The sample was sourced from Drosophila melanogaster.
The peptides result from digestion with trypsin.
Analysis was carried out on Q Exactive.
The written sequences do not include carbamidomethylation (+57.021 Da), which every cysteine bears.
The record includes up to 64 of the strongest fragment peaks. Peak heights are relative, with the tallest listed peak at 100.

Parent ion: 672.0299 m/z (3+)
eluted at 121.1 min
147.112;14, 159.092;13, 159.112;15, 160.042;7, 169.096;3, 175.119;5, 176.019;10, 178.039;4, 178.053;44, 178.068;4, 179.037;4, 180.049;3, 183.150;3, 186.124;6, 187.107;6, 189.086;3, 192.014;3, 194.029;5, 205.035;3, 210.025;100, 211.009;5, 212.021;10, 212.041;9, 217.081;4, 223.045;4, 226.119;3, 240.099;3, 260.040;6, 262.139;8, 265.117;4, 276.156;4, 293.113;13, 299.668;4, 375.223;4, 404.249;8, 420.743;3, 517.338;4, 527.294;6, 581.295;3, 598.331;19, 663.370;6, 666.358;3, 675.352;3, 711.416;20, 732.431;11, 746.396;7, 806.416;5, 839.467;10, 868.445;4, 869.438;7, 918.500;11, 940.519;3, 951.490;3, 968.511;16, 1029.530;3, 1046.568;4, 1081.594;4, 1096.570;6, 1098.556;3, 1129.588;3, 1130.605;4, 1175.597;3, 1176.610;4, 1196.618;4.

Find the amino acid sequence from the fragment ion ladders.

The precursor, m/z 672.0299 with charge state 3+, has neutral mass 2013.068 Da.

y series read C-terminus first; origin at water plus a proton (19.018):
y1 147.112: +128.094 = K
y2 276.156: +129.044 = E
y3 404.249: +128.093 = K
y4 517.338: +113.089 = L/I
y6 732.431: +215.093 = a gap that fits N + T, or Q + S (order open)
y7 918.500: +186.069 = W
y8 1046.568: +128.068 = Q
y9 1175.597: +129.029 = E
Going from the last y ion to the whole peptide (MH+): 838.48 = a gap, not read here

b series read N-terminus first; origin at a proton (1.007):
b(n) 527.294: +526.287 = a gap, not read here
b(n) 598.331: +71.037 = A
b(n) 711.416: +113.085 = L/I
b(n) 839.467: +128.051 = Q
b(n) 968.511: +129.044 = E
b(n) 1096.570: +128.059 = Q

That gives {526.287}ALQEQW{215.093}LKEK; these steps do not settle the rest. Read L as L or I.

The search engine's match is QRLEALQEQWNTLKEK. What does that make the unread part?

The gap of 526.287 is QRLE, calculated 526.286.
The gap of 215.093 is NT, calculated 215.091.
Peptide mass: 2013.064 Da (calculated).

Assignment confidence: 99%
Fragment ions: 147.11 -> y1; 159.09 -> immonium W; 276.16 -> y2; 299.67 -> b5++; 404.25 -> y3; 517.34 -> y4; 527.29 -> b4; 581.30 -> b5-NH3; 598.33 -> b5; 666.36 -> parent-NH3+++; 711.42 -> b6; 732.43 -> y6; 839.47 -> b7; 918.50 -> y7; 940.52 -> a8; 951.49 -> b8-NH3; 968.51 -> b8; 1029.53 -> y8-NH3; 1046.57 -> y8; 1096.57 -> b9; 1175.60 -> y9; 1176.61 -> y9 M+1